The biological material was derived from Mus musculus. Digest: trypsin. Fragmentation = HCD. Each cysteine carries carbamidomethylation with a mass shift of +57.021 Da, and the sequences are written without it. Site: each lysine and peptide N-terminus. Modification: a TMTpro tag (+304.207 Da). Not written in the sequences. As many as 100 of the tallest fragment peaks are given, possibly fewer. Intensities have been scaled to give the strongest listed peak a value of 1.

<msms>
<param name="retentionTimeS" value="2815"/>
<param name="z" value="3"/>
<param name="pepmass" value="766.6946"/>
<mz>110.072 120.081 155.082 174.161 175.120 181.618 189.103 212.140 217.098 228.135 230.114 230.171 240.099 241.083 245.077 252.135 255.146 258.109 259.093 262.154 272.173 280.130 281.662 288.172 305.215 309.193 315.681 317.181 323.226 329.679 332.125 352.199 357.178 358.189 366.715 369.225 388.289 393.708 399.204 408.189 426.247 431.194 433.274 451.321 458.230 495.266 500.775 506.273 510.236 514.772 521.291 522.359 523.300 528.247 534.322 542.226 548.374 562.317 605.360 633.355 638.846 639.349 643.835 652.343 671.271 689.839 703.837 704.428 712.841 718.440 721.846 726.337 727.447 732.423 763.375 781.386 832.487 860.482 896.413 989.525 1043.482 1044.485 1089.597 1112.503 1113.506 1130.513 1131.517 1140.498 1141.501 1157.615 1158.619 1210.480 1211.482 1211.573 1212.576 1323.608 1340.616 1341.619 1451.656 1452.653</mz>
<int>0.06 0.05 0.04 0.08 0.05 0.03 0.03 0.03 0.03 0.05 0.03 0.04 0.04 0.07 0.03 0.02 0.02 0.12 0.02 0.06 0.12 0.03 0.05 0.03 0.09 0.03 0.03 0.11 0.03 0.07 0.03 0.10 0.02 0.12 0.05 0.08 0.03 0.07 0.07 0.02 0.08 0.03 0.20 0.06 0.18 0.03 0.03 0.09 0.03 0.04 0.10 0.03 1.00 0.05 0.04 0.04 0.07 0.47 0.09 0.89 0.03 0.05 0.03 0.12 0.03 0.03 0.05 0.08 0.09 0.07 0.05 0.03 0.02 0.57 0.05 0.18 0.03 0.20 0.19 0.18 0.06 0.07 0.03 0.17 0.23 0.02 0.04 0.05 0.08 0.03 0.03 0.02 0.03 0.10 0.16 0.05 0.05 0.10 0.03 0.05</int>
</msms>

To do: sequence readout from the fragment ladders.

The 3+ precursor at m/z 766.6946 corresponds to a neutral mass of 2297.062 Da.

y series, read from the C-terminus, starting from water plus a proton (19.018):
y1 175.120: +156.102 = R
y2 272.173: +97.053 = P
y3 369.225: +97.052 = P
y4 426.247: +57.022 = G
y5 523.300: +97.053 = P
y6 652.343: +129.043 = E
y7 781.386: +129.043 = E
y8 896.413: +115.027 = D
y9 1043.482: +147.069 = F
y10 1210.480: +166.998 = S(+79.97)
The last y ion falls 1087.59 short of MH+, which corresponds to a stretch of undetermined residues

b series read N-terminus first; origin at a proton (1.007):
b1 433.274: +432.267 = Q with the terminal +304.21
b2 562.317: +129.043 = E
b3 633.355: +71.038 = A
b4 732.423: +99.068 = V
b5 860.482: +128.059 = Q
b6 989.525: +129.043 = E

Across the two ladders, b 989.525 to the complement of y 1210.480: 99.07 = V

QEAVQEVS(+79.97)FDEEPGPPR is the matched peptide, and its calculated mass is 2297.054 Da.

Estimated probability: 0.99
Fragment assignments: {"Imm-F": 120.081, "internal-PG": 155.082, "y1": 175.120, "internal-VQ": 228.135, "internal-QE-CO": 230.114, "internal-QE-H2O": 240.099, "internal-EE-H2O": 241.083, "internal-DE": 245.077, "internal-PGP": 252.135, "y2-NH3": 255.146, "internal-QE": 258.109, "internal-EE": 259.093, "y5++": 262.154, "y2": 272.173, "tag ion": 305.215, "y3-NH3": 352.199, "internal-VQE": 357.178, "y3": 369.225, "y4": 426.247, "b1": 433.274, "y5-NH3": 506.273, "y5": 523.300, "a2": 534.322, "b2": 562.317, "a3": 605.360, "b3": 633.355, "y6": 652.343, "a4": 704.428, "b4": 732.423, "y7-H2O": 763.375, "y7": 781.386, "a5": 832.487, "b5": 860.482, "y8": 896.413, "b6": 989.525, "y9": 1043.482, "y9 isotope": 1044.485, "y10-H3PO4": 1112.503, "y10-H3PO4 isotope": 1113.506, "b8-H3PO4": 1157.615, "b8-H3PO4 isotope": 1158.619, "y10": 1210.480, "y10 isotope": 1211.482, "y11-H3PO4": 1211.573, "y12-H3PO4": 1340.616}